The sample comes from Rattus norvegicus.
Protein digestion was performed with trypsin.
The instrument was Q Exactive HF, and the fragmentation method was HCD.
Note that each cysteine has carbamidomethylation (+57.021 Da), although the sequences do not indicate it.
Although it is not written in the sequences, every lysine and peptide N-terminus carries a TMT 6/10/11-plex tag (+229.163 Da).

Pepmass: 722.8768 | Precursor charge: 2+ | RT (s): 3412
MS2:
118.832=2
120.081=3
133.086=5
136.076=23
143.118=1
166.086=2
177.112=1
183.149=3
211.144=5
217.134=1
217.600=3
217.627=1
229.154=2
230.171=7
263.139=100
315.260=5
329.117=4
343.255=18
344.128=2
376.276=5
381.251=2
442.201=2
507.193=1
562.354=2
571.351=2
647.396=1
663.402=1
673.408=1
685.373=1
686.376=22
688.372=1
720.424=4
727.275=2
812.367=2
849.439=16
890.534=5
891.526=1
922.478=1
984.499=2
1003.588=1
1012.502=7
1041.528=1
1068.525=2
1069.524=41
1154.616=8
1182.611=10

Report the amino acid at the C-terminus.
It is phenylalanine (F).

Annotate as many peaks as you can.
166.086 [y1 +F]; 263.139 [y2 +P]; 343.255 [b1 +L]; 571.351 [b3 +PM]; 686.376 [b4 +D]; 849.439 [b5 +Y]; 1012.502 [b6 +Y]; 1069.524 [b7 +G]; 1182.611 [b8 +I]; 315.260 [a1]; 1041.528 [a7]; 1154.616 [a8]; 183.149 [internal IP-CO]; 211.144 [internal IP]; 344.128 [internal PMD]; 507.193 [internal PMDY]; 727.275 [internal PMDYYG]; 120.081 [immonium F]; 136.076 [immonium Y]; 230.171 [whole tag]

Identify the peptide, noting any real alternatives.
1. LPMDYYGIPF 0.99

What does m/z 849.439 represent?
The signal at m/z 849.439 is annotated b5: the first 5 residues (LPMDY), charge 1+.